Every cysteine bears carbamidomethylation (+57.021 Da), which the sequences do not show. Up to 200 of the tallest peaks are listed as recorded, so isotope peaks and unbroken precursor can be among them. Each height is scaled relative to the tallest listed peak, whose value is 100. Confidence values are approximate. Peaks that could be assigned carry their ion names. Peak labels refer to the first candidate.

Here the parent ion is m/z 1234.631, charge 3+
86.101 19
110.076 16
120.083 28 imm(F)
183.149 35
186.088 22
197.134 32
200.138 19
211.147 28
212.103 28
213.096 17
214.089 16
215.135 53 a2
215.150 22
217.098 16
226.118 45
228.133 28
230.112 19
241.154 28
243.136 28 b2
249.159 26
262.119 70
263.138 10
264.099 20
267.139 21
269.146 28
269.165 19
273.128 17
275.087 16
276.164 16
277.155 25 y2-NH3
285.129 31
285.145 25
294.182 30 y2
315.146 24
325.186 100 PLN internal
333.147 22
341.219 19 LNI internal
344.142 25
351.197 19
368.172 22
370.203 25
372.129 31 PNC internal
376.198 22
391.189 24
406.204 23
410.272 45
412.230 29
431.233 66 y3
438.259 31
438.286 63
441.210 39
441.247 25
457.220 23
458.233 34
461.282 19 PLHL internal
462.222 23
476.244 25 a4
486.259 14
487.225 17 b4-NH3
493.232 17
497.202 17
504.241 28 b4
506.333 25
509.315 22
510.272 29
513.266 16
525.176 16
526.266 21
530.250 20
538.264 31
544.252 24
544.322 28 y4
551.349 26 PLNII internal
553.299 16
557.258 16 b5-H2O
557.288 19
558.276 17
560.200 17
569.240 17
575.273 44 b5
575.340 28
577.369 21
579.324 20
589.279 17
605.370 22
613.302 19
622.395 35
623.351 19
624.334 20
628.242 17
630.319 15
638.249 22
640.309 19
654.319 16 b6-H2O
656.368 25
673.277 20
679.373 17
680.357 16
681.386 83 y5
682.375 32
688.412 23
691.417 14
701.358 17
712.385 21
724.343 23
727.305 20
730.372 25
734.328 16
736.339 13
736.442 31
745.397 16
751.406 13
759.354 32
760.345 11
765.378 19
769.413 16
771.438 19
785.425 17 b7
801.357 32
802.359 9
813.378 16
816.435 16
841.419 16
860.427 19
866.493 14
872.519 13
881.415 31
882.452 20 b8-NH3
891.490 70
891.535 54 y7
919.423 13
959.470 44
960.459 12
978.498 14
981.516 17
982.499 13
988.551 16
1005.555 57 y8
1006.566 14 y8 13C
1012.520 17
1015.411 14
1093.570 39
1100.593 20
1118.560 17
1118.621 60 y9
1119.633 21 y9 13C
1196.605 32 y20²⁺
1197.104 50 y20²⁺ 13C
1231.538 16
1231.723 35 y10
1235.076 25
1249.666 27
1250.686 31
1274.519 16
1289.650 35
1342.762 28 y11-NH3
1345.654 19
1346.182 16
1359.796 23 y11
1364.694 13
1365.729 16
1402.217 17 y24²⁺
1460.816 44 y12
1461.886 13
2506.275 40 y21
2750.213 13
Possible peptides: {"EIFNAPLNIIANPNCSTIQMTQILNPLHLHFK": 0.90}
Modifications: only the fixed ones
Backbone bonds with an ion: 17 of 31
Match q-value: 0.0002
Taxon: Helicobacter pylori
Order not shown by the fragments: E1-I2, F3-N4, P6-L7, I9-A11, P13-M20, P26-L27, F31-K32

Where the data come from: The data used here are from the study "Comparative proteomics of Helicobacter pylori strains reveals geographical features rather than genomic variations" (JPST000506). Sample conditions: organism: Helicobacter pylori. Protein digestion was performed with trypsin.